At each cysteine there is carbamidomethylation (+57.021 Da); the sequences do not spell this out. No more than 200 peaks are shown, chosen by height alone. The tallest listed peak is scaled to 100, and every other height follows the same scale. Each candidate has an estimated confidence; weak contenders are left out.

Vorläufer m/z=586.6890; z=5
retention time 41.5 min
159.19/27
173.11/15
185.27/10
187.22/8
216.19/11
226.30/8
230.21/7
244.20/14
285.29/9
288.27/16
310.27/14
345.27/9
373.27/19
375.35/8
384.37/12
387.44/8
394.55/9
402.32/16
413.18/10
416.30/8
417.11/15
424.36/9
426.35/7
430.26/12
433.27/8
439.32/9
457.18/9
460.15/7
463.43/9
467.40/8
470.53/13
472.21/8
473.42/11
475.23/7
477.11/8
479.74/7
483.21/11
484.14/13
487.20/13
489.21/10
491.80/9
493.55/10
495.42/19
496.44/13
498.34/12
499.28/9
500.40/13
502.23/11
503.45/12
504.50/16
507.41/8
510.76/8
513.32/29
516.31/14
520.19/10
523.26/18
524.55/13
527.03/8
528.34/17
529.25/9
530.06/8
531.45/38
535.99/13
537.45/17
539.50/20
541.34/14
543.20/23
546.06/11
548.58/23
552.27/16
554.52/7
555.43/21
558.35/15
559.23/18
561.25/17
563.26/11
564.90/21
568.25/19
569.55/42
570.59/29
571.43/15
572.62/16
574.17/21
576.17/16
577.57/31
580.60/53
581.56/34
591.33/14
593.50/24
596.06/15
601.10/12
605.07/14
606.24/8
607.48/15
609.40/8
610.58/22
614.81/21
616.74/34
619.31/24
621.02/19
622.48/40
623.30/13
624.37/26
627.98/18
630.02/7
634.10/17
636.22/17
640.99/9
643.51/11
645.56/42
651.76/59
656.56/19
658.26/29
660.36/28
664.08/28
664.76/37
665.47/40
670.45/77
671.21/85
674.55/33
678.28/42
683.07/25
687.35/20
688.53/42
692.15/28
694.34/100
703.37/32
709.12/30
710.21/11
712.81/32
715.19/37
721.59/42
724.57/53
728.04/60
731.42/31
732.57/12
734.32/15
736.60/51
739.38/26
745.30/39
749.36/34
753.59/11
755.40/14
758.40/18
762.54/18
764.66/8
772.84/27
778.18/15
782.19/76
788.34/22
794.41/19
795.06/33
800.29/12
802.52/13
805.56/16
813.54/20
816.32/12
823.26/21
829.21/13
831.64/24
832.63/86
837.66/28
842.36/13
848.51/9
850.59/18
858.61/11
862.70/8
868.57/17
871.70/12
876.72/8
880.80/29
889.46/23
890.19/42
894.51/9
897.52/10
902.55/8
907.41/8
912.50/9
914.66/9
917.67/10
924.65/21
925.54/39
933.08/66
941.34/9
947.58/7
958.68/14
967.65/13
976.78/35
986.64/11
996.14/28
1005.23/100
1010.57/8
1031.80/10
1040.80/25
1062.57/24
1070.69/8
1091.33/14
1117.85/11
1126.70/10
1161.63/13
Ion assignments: 310.27 [y2] | 868.57 [y7] | 925.54 [y8] | 1062.57 [y9] | 1161.63 [y10] | 724.57 [y13(2+)] | 782.19 [y14(2+)] | 832.63 [y15(2+)] | 933.08 [y17(2+)] | 622.48 [y17(3+)] | 976.78 [y18(2+)] | 1005.23 [y19(2+)] | 670.45 [y19(3+)] | 1040.80 [y20(2+)] | 694.34 [y20(3+)] | 1091.33 [y21(2+)] | 728.04 [y21(3+)] | 1126.70 [y22(2+)] | 159.19 [b2] | 402.32 [b5] | 531.45 [b6] | 678.28 [b7] | 749.36 [b8]
Call: SASGVEFATAGSSNTDTGKVHGSLETKYK
Certainty: very strong
Modifications: none
Chemical formula: C124H197N35O47
Theoretical neutral mass: 2928.4101 Da

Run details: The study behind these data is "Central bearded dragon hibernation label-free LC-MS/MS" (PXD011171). The biological source of the sample is Pogona vitticeps. Digestion of the proteins employed trypsin. The instrument was Orbitrap Fusion Lumos. Fragment tolerance: 0.5 m/z.